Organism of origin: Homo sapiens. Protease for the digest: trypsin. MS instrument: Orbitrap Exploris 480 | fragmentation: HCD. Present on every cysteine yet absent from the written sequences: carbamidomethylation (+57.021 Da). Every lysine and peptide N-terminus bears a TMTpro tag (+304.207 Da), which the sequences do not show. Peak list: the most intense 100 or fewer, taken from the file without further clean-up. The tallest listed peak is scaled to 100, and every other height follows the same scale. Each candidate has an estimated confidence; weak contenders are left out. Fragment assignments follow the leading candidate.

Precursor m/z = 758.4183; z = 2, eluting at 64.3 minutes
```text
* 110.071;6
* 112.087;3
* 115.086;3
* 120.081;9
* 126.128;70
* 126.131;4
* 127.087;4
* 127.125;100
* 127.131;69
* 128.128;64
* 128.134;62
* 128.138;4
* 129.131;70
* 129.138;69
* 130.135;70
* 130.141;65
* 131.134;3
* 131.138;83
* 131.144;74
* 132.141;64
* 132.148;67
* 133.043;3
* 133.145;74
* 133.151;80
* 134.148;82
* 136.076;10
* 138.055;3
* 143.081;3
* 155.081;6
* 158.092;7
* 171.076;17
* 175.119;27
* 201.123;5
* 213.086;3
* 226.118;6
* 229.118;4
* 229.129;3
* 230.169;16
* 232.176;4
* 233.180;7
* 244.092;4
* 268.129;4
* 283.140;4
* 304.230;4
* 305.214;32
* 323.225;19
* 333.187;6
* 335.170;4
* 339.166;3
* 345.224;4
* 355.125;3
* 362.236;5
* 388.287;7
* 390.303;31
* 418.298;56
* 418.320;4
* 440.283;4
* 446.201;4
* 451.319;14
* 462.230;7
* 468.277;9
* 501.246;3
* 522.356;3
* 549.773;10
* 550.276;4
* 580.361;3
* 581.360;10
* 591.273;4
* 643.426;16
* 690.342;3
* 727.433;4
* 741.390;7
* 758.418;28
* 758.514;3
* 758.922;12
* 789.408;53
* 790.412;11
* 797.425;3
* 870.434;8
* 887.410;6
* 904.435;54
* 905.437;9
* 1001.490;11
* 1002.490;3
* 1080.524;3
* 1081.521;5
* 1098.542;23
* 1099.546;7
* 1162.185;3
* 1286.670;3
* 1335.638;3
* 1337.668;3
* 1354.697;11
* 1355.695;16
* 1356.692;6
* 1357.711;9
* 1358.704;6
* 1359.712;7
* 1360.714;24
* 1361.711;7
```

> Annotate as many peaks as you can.
- 112.087: imm(R-17)
- 126.128: reporter
- 126.131: reporter
- 127.125: reporter
- 127.131: reporter
- 128.128: reporter
- 128.134: reporter
- 128.138: reporter
- 129.131: reporter
- 129.138: reporter
- 130.135: reporter
- 130.141: reporter
- 131.134: reporter
- 131.138: reporter
- 131.144: reporter
- 132.141: reporter
- 132.148: reporter
- 133.145: reporter
- 133.151: reporter
- 134.148: reporter
- 158.092: y1-17
- 175.119: y1
- 201.123: internal VE-28
- 213.086: internal PN[Deamidated]
- 229.118: internal VE
- 229.129: y2-17
- 305.214: tag ion
- 333.187: y3
- 390.303: a1
- 418.298: b1
- 462.230: y4
- 501.246: y9^2
- 549.773: y10^2
- 550.276: y10^2 isotope
- 591.273: y5
- 690.342: y6
- 727.433: b4
- 758.418: precursor^2
- 758.922: precursor^2 isotope
- 789.408: y7
- 790.412: y7 isotope
- 887.410: y8-17
- 904.435: y8
- 905.437: y8 isotope
- 1001.490: y9
- 1002.490: y9 isotope
- 1080.524: y10-18
- 1081.521: y10-17
- 1098.542: y10
- 1099.546: y10 isotope

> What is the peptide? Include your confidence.
LPPN[Deamidated]VVEESAR (99%)

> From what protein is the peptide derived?
Alpha-2-macroglobulin (A2M, P01023), residues 935 to 945 (shared; other genes: 1).

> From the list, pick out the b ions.
b1 and b4.

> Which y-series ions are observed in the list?
y1, y3, y4, y5, y6, y7, y8, y9 and y10.

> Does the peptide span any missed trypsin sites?
Count: 0.